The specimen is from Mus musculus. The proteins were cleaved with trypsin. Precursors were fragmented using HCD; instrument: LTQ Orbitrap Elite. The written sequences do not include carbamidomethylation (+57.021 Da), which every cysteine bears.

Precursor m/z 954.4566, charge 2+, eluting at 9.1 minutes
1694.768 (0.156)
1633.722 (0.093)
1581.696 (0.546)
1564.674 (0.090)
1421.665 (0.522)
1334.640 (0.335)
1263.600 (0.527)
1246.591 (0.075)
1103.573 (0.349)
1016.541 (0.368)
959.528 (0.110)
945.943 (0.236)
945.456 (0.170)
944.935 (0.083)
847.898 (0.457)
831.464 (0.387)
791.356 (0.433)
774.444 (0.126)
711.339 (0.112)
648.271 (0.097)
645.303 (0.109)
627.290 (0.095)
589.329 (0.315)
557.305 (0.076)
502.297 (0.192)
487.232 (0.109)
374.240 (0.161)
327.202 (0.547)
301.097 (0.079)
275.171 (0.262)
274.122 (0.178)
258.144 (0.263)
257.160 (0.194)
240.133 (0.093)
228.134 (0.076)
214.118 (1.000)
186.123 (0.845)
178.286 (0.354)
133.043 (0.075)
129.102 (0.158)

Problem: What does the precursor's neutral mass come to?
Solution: The m/z less the proton mass (1.00728), all multiplied by 2, is 1906.899 Da.

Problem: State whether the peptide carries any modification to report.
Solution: No, there is none to report.

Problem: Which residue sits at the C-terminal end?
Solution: K = lysine.

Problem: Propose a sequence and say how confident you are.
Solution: NVLCSACSGQGGKSGAVQK - very high

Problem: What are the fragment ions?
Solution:
129.102: y1-H2O
133.043: immonium C(cam)
186.123: a2
214.118: b2
228.134: int. VQ
257.160: y2-H2O
258.144: y2-NH3
274.122: int. LC
275.171: y2
327.202: b3
374.240: y3
487.232: b4
502.297: y5
589.329: y6
627.290: b6-H2O
645.303: b6
711.339: y15²⁺
774.444: y8
791.356: y16²⁺
831.464: y9
847.898: y17²⁺
945.456: parent-H2O²⁺
945.943: parent-NH3²⁺
959.528: y10
1016.541: y11
1103.573: y12
1246.591: y13-NH3
1263.600: y13
1334.640: y14
1421.665: y15
1564.674: y16-NH3
1581.696: y16
1633.722: b17
1694.768: y17

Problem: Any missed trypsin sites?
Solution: 1 in total, after K13.

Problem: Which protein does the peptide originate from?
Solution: DnaJ homolog subfamily A member 2 (Dnaja2, Q9QYJ0), residues 140 to 158.

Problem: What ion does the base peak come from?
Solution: What appears at m/z 214.118 is b2, namely the first 2 residues (NV), charge 1+.

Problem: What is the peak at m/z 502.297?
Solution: The signal at m/z 502.297 corresponds to y5, namely the last 5 residues (GAVQK), charge 1+.